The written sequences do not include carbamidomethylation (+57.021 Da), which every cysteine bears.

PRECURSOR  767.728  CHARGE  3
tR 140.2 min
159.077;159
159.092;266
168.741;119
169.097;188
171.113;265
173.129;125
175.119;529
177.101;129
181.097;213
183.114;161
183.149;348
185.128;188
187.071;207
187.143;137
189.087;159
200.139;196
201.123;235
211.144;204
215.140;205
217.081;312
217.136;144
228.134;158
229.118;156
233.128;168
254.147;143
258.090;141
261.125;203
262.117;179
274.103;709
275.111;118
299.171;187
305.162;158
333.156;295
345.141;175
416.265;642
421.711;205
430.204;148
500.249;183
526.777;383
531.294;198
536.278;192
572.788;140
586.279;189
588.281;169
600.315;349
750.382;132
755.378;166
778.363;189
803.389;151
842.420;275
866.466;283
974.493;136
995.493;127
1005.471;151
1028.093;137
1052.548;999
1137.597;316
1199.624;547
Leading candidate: SEGLQAAFNAIFPISSHN[Deamidated]GLAR (0.90)
Mods: deamidation on N18
Intensity explained: 60%
Organism: Cupriavidus metallidurans
Order taken from the database: S1-E2, L4-A6, A7-I11, P13-I14, S16-H17, G19-A21
Explained peaks:
159.077;159 int. EG-CO
159.092;266 n/a
168.741;119 n/a
169.097;188 n/a
171.113;265 int. GL
173.129;125 int. IS-CO
175.119;529 y1
177.101;129 n/a
181.097;213 n/a
183.114;161 int. IS-H2O
183.149;348 int. PI-CO
185.128;188 int. AI
187.071;207 int. EG
187.143;137 n/a
189.087;159 a2
200.139;196 n/a
201.123;235 int. IS
211.144;204 int. PI
215.140;205 n/a
217.081;312 b2
217.136;144 n/a
228.134;158 n/a
229.118;156 n/a
233.128;168 n/a
254.147;143 n/a
258.090;141 n/a
261.125;203 n/a
262.117;179 int. FN
274.103;709 b3
275.111;118 n/a
299.171;187 int. GLQ
305.162;158 n/a
333.156;295 int. AFN
345.141;175 n/a
416.265;642 y4
421.711;205 y8(2+)
430.204;148 n/a
500.249;183 n/a
526.777;383 y10(2+)
531.294;198 y5
536.278;192 n/a
572.788;140 n/a
586.279;189 b6
588.281;169 n/a
600.315;349 y11(2+)
750.382;132 n/a
755.378;166 y7
778.363;189 n/a
803.389;151 n/a
842.420;275 y8
866.466;283 n/a
974.493;136 n/a
995.493;127 n/a
1005.471;151 n/a
1028.093;137 n/a
1052.548;999 y10
1137.597;316 n/a
1199.624;547 y11

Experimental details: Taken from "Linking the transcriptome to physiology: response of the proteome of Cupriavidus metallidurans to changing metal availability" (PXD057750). The analysed material came from Cupriavidus metallidurans CH34. Sample conditions: medium: Tris-buffered mineral salt medium with sodium gluconate. The peptides come from proteins digested with trypsin. Run on Orbitrap Exploris 480, fragmented with HCD.